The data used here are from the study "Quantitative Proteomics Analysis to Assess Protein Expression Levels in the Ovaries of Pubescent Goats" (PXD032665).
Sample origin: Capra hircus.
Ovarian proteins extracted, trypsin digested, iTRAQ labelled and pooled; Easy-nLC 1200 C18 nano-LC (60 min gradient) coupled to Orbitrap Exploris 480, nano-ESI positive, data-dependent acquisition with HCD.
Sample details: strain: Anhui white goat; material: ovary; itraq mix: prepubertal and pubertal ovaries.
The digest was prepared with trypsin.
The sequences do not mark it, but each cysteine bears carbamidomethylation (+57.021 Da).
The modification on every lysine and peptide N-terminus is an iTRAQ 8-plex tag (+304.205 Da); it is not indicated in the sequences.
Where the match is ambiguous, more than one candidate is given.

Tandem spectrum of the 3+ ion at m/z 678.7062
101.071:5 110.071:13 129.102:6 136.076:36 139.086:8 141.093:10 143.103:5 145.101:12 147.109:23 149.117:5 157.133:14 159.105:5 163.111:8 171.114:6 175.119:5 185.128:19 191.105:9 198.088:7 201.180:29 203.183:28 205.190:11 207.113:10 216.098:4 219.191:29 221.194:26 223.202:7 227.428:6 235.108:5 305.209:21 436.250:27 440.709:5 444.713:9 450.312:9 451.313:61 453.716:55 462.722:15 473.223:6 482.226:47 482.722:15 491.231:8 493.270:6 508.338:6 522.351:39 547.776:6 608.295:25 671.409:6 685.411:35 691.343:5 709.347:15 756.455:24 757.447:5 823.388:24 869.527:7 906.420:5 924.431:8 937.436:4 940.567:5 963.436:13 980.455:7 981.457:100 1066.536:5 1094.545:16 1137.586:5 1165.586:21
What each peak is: y1 451.313, y2 522.351, y3 685.411, y4 756.455, y5 869.527, y6 940.567, b1 436.250, b2 493.270, b3 608.295, b4 709.347, b5 823.388, b6 924.431, b7 981.457, b8 1094.545, b9 1165.586, b4-H2O 691.343, b6-H2O 906.420, b7-H2O 963.436, a8 1066.536, a9 1137.586, int. LA-CO 157.133, int. LA 185.128, int. TN-H2O 198.088, int. TN 216.098, Imm-Y 136.076, cleaved tag 305.209
ID: MGDTNTGLALAYAK (99%)
Monoisotopic mass: 2033.1077 Da | Mass error: -5.4 ppm | Cleavages seen: 13 of 13 | Protein match: von Willebrand factor A domain-containing protein 1 (VWA1, A0A8C2RHV0) | Location: 109-122 | Observed mass: 2033.097 Da | Stretches of unproven order: none